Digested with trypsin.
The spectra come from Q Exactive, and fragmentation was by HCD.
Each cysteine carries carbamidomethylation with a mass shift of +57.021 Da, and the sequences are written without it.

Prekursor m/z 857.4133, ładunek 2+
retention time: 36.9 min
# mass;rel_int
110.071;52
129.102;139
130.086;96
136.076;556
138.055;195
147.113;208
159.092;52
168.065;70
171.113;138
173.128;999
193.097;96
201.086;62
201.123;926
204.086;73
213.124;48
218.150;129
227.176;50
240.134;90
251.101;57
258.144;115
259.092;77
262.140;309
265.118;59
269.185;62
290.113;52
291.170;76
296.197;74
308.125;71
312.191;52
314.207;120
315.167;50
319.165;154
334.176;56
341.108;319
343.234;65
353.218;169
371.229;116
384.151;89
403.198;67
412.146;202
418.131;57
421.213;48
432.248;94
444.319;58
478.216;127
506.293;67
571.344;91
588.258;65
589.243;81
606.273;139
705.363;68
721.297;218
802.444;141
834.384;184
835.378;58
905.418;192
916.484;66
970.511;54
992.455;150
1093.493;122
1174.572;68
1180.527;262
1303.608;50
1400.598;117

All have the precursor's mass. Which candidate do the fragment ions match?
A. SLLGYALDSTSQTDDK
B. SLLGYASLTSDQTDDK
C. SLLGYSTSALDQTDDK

Answer: C
Matched b and y fragment ions: 9 for A, 10 for B and 13 for C.

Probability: 99%
Fragment ions: 129.10 = y1-H2O; 130.09 = y1-NH3; 136.08 = imm Y; 147.11 = y1; 171.11 = int(LG); 173.13 = a2; 201.12 = b2; 227.18 = int(LL); 251.10 = int(YS); 262.14 = y2; 290.11 = int(GYS-H2O); 296.20 = b3-H2O; 308.13 = int(GYS); 314.21 = b3; 334.18 = int(LGY); 343.23 = a4; 353.22 = b4-H2O; 371.23 = b4; 478.22 = y4; 588.26 = y5-H2O; 589.24 = y5-NH3; 606.27 = y5; 721.30 = y6; 834.38 = y7; 905.42 = y8; 992.46 = y9; 1093.49 = y10; 1180.53 = y11